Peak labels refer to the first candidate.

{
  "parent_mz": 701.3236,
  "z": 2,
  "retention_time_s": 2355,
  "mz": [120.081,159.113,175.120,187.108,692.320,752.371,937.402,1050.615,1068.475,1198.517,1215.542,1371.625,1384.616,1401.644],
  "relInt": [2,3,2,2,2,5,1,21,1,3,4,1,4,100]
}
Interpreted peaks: {"175.120": "y1", "752.371": "y5", "1068.475": "y8", "1215.542": "y9", "187.108": "b2", "937.402": "y7-NH3", "1198.517": "y9-NH3", "159.113": "a2", "692.320": "prec-H2O++", "1401.644": "prec", "120.081": "immonium F"}
Possible peptides: {"SVFNSDEERYR": "good, 90%"}
Theoretical neutral mass: 1400.6321 Da | Precursor error: +0.4 ppm | Intensity explained: 83% | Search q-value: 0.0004 | Precursor neutral mass: 1400.633 Da

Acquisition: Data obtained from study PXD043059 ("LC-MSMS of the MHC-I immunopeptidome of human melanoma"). This one is from Homo sapiens. Sample details: extract: MHC class I immunoprecipitated peptides. Peptides analyzed as is, no protease digest. Source instrument: orbitrap.